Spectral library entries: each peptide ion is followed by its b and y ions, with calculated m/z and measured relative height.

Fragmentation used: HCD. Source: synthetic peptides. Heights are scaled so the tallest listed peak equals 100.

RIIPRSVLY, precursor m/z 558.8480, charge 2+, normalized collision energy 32
• (182.081,58%) (y1)
• (270.192,7%) (b2)
• (295.165,44%) (y2)
• (318.719,52%) (b5^2)
• (362.235,24%) (b6^2)
• (383.277,45%) (b3)
• (411.769,32%) (b7^2)
• (468.311,100%) (b8^2)
• (637.367,6%) (y5)
• (734.420,60%) (y6)
• (847.504,55%) (y7)
• (960.588,74%) (y8)

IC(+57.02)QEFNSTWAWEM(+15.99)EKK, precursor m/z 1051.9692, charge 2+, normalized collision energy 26
• (274.122,80%) (b2)
• (275.208,36%) (y2)
• (402.181,36%) (b3)
• (531.223,50%) (b4)
• (551.286,41%) (y4)
• (678.292,34%) (b5)
• (680.328,61%) (y5)
• (792.334,27%) (b6)
• (851.383,8%) (y13^2)
• (866.408,100%) (y6)
• (879.367,9%) (b7)
• (915.412,77%) (y14^2)
• (937.445,95%) (y7)
• (980.414,8%) (b8)
• (995.427,86%) (y15^2)
• (1123.524,60%) (y8)
• (1224.572,29%) (y9)
• (1237.531,22%) (b10)
• (1311.604,51%) (y10)
• (1425.647,50%) (y11)
• (1572.715,27%) (y12)

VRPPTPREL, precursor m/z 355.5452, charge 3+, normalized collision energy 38
• (132.102,3%) (y1)
• (225.645,2%) (b4^2)
• (256.177,45%) (b2)
• (257.653,3%) (y4^2)
• (353.230,68%) (b3)
• (417.246,14%) (y3)
• (483.280,2%) (y8^2)
• (514.298,100%) (y4)
• (615.346,2%) (y5)
• (712.399,2%) (y6)

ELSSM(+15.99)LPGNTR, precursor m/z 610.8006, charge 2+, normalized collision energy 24
• (175.119,2%) (y1)
• (243.134,8%) (b2)
• (272.646,1%) (y5^2)
• (276.167,3%) (y2)
• (329.188,1%) (y6^2)
• (330.166,2%) (b3)
• (390.210,1%) (y3)
• (402.705,3%) (y7^2)
• (446.221,5%) (y8^2)
• (447.231,5%) (y4)
• (489.737,15%) (y9^2)
• (544.284,100%) (y5)
• (564.233,5%) (b5)
• (657.368,22%) (y6)
• (677.317,9%) (b6)
• (774.370,1%) (b7)
• (804.403,7%) (y7)
• (891.435,8%) (y8)
• (945.435,1%) (b9)
• (978.467,17%) (y9)
• (1046.482,1%) (b10)

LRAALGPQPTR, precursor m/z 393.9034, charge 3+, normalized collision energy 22
• (175.119,4%) (y1)
• (187.113,8%) (y3^2)
• (206.637,1%) (b4^2)
• (251.143,1%) (y4^2)
• (263.179,1%) (b5^2)
• (270.192,1%) (b2)
• (276.167,2%) (y2)
• (291.690,3%) (b6^2)
• (299.669,29%) (y5^2)
• (328.180,7%) (y6^2)
• (340.216,7%) (b7^2)
• (341.230,1%) (b3)
• (373.219,100%) (y3)
• (384.722,1%) (y7^2)
• (404.245,5%) (b8^2)
• (412.267,9%) (b4)
• (501.278,9%) (y4)
• (525.351,26%) (b5)
• (533.809,1%) (y10^2)
• (582.372,74%) (b6)
• (598.331,6%) (y5)
• (655.352,3%) (y6)
• (679.425,1%) (b7)
• (768.436,1%) (y7)
• (807.484,3%) (b8)

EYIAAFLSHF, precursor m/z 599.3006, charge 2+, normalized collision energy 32
• (166.086,6%) (y1)
• (293.113,86%) (b2)
• (303.145,84%) (y2)
• (325.668,3%) (y5^2)
• (361.187,3%) (y6^2)
• (390.177,64%) (y3)
• (406.197,9%) (b3)
• (477.234,4%) (b4)
• (503.261,36%) (y4)
• (548.271,2%) (b5)
• (650.330,59%) (y5)
• (721.367,68%) (y6)
• (792.404,100%) (y7)
• (905.488,36%) (y8)

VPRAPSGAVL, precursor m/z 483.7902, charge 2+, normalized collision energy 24
• (132.102,13%) (y1)
• (197.128,1%) (b2)
• (231.170,16%) (y2)
• (302.207,1%) (y3)
• (333.190,1%) (b7^2)
• (353.230,1%) (b3)
• (359.229,1%) (y4)
• (368.709,43%) (b8^2)
• (418.243,35%) (b9^2)
• (424.267,1%) (b4)
• (434.256,4%) (y9^2)
• (521.319,1%) (b5)
• (543.314,1%) (y6)
• (608.352,1%) (b6)
• (614.351,1%) (y7)
• (665.373,3%) (b7)
• (736.410,100%) (b8)
• (770.452,1%) (y8)
• (835.478,28%) (b9)
• (867.505,3%) (y9)